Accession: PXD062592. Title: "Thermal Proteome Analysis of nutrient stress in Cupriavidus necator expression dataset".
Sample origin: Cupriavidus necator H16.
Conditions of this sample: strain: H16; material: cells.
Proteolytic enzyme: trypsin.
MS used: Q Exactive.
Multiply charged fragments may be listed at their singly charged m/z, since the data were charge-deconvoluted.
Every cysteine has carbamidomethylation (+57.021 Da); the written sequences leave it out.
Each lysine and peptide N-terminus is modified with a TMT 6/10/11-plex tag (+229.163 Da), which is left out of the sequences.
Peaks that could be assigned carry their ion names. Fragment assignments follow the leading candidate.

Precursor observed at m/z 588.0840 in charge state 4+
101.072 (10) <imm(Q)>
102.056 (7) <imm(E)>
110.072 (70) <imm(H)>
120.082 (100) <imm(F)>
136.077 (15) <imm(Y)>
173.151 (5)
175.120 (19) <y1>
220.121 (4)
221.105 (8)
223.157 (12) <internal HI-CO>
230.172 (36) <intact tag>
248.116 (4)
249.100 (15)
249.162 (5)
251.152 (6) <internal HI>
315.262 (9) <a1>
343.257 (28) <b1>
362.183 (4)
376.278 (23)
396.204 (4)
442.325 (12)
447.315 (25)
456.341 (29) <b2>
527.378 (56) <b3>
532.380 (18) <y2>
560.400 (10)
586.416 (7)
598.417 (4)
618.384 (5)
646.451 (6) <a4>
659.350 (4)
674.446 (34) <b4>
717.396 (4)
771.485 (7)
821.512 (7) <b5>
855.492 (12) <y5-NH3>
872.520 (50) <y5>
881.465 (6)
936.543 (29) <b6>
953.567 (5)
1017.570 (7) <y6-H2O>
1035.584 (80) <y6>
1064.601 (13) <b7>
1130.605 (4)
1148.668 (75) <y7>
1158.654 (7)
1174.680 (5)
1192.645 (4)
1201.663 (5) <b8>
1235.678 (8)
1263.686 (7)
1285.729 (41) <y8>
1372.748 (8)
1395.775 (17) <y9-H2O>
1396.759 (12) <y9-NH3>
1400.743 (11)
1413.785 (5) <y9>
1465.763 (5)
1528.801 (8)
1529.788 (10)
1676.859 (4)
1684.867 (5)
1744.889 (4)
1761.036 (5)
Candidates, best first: {"LLAFFDQHIYPNEKR": "99%"}
Chemical formula: C105[13C]8H171N25[15N]2O27
Calculated monoisotopic mass: 2348.3047 Da
Matched intensity: 76%
Cleavages seen: 12 of 14
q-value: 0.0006
Observed mass: 2348.307 Da